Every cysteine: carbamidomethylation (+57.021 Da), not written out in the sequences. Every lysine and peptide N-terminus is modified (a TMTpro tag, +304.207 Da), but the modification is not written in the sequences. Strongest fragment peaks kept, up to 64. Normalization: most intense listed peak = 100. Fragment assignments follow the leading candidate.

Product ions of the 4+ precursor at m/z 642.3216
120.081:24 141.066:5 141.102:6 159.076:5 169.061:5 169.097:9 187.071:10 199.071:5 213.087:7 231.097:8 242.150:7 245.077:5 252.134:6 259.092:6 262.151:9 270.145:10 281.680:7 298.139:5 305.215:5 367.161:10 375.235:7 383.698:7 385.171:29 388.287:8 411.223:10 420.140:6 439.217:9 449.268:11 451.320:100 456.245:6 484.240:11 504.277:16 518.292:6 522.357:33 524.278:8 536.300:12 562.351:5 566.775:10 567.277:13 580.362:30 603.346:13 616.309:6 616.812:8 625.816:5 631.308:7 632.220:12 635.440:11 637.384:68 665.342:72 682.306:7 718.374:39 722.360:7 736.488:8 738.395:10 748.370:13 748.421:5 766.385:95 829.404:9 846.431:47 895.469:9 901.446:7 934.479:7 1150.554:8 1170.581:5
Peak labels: y1 at 451.320, y2 at 580.362, y3 at 637.384, y5 at 895.469, y8 at 1170.581, b2 at 449.268, b3 at 536.300, b4 at 665.342, b5 at 766.385, b7 at 934.479, b9 at 1150.554, y2-H2O at 562.351, y2-H2O++ at 281.680, y4-H2O at 748.421, b3-H2O at 518.292, a5 at 738.395, int(PA-CO) at 141.102, int(EG-CO) at 159.076, int(EG-H2O) at 169.061, int(PA) at 169.097, int(EG) at 187.071, int(ET-H2O) at 213.087, int(ET) at 231.097, int(TPA-H2O) at 252.134, int(EE) at 259.092, int(TPA) at 270.145, int(PATD) at 385.171, int(PATDV) at 484.240, int(PATDVF) at 631.308, Imm-F at 120.081, intact tag at 305.215
First choice: GSSETPATDVFSSTEEGEK, probability 0.99
Calculated mass: 2565.2579 Da | Precursor error: -0.2 ppm | Explained intensity: 62% | Backbone bonds with an ion: 11 of 18 | Protein: 26S proteasome non-ATPase regulatory subunit 12 (Psmd12, Q9D8W5) | Position in protein: 331-349 | Protein's organism: Mus musculus | Measured neutral mass: 2565.257 Da

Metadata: The sample was obtained from Mus musculus. The sample: extract: streptavidin-enriched biotinylated proteins; fraction: fraction 1. Protein cleavage by trypsin. Dissociation method: HCD.